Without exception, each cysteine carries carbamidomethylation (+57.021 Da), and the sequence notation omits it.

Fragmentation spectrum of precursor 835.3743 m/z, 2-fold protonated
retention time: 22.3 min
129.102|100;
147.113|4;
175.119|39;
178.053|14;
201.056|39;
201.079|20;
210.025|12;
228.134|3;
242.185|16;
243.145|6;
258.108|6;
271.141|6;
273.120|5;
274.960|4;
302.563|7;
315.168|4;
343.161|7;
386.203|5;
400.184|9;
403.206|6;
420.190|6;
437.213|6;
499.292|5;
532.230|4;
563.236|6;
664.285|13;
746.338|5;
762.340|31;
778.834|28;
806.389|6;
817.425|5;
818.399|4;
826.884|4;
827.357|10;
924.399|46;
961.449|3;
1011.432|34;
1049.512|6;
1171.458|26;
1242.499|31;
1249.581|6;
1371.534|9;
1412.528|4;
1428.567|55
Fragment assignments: y1 at 175.12, y4 at 403.21, y5 at 563.24, y6 at 664.29, y7 at 827.36, y8 at 924.40, y9 at 1011.43, y10 at 1171.46, y11 at 1242.50, y12 at 1371.53, y13 at 1428.57, y14(2+) at 778.83, b2 at 242.19, b5 at 499.29, int. GEA at 258.11, int. KGE at 315.17, int. KGEA at 386.20
ID: LKGEACSPYTCGNGR, firm, 99%
Modified residues: only the fixed ones | Formula: C67H108N22O24S2 | Calculated monoisotopic mass: 1668.7348 Da | Backbone bonds with an ion: 12 of 14 | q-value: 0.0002 | Protein: Basement membrane-specific heparan sulfate proteoglycan core protein (GEV33_012193, A0A8J6HA11) | Position in protein: 3291-3305 | Organism: Tenebrio molitor | Neutral mass: 1668.734 Da | Residues the ladder does not order: G12-G14

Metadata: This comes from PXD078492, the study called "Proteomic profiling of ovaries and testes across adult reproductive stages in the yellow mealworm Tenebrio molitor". The sample was prepared from Tenebrio molitor. The sample: material: ovary; time: 1 days post-eclosion. The enzyme used for digestion was trypsin. The mass spectrometer used was Q Exactive HF, with HCD as the fragmentation method.